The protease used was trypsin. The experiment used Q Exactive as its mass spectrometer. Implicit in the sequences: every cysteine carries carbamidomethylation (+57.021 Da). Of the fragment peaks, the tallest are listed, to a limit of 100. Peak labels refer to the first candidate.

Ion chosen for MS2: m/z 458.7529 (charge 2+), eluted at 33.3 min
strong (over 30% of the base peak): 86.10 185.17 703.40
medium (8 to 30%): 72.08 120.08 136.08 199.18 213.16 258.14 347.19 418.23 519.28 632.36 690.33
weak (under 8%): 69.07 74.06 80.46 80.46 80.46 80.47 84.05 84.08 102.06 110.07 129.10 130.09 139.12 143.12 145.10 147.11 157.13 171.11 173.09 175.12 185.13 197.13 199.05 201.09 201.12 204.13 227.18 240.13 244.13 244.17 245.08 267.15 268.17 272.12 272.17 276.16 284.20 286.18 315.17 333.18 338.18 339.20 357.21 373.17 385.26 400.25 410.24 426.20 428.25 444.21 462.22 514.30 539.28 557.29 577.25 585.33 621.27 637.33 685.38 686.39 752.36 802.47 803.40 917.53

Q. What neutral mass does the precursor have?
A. (m/z − 1.00728) × 2 = 915.491 Da.

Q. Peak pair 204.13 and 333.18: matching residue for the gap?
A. gap=129.05; residue=glutamate (E); residue mass=129.04

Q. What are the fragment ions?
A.
ion	m/z
immonium E-H2O	84.05
immonium K-NH3	84.08
immonium L/I	86.10
immonium E	102.06
y(1)-H2O	129.10
y(1)-NH3	130.09
y(1)	147.11
a(2)	199.18
y(2)	204.13
b(2)	227.18
y(3)-H2O	315.17
y(3)	333.18
y(4)-H2O	444.21
y(4)	462.22
y(5)	577.25
y(6)	690.33

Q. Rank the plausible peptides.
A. ILIDEEGK, probability 99%
Looks chimeric with: LVALTAAEK, charge 2, m/z 458.28; its peaks: b(2) 213.16, y(2) 276.16, b(3) 284.20, y(3) 347.19, y(4) 418.23, y(5) 519.28, y(6) 632.36, y(7) 703.40, y(8) 802.47